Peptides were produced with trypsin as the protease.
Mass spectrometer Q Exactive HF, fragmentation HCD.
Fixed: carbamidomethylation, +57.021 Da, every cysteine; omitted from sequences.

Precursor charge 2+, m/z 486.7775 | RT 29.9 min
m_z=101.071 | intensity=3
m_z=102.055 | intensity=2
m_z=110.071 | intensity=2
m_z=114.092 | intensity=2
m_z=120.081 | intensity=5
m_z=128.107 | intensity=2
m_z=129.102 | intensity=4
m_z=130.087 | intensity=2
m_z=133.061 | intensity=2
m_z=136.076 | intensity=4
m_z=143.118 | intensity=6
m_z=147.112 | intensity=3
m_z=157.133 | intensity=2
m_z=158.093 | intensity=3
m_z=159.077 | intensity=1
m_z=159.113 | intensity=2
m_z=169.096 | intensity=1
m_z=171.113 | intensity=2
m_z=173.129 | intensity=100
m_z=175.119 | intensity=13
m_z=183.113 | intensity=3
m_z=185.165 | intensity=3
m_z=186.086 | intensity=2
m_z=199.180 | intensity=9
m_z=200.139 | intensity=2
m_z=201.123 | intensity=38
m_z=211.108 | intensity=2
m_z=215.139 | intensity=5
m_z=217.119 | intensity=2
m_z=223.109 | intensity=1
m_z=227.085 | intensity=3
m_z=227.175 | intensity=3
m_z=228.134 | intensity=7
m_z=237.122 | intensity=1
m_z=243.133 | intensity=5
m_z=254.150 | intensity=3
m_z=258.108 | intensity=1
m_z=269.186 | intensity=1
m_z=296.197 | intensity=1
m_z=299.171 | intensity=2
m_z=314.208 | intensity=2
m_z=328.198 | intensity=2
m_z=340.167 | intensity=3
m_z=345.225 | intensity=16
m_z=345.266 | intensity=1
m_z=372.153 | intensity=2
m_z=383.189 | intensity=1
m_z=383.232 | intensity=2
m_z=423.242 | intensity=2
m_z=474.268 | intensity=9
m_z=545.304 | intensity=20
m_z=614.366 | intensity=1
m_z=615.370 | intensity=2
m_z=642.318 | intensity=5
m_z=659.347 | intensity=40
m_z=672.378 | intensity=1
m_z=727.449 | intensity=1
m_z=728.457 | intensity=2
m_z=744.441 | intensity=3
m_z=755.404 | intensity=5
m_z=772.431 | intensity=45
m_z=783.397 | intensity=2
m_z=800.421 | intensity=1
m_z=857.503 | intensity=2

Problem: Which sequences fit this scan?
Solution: SLLNAEGIR
P(correct): 99%
Other possibilities: none

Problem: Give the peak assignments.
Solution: 175.12 = y1, 345.23 = y3, 474.27 = y4, 545.30 = y5, 659.35 = y6, 772.43 = y7, 201.12 = b2, 314.21 = b3, 158.09 = y1-NH3, 328.20 = y3-NH3, 642.32 = y6-NH3, 755.40 = y7-NH3, 183.11 = b2-H2O, 296.20 = b3-H2O, 173.13 = a2, 143.12 = GI-CO internal, 171.11 = GI internal, 186.09 = NA internal, 199.18 = LL-CO internal, 200.14 = LN-CO internal, 227.18 = LL internal, 228.13 = LN internal, 258.11 = AEG internal, 299.17 = LNA internal, 372.15 = NAEG internal, 102.06 = imm E

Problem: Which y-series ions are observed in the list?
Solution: y1, y3, y4, y5, y6 and y7.

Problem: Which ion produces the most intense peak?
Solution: The signal at m/z 173.129 is annotated a2: the first 2 residues (SL), charge 1+, minus CO.

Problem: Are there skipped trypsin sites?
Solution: Zero.

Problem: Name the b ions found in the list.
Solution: b2 and b3.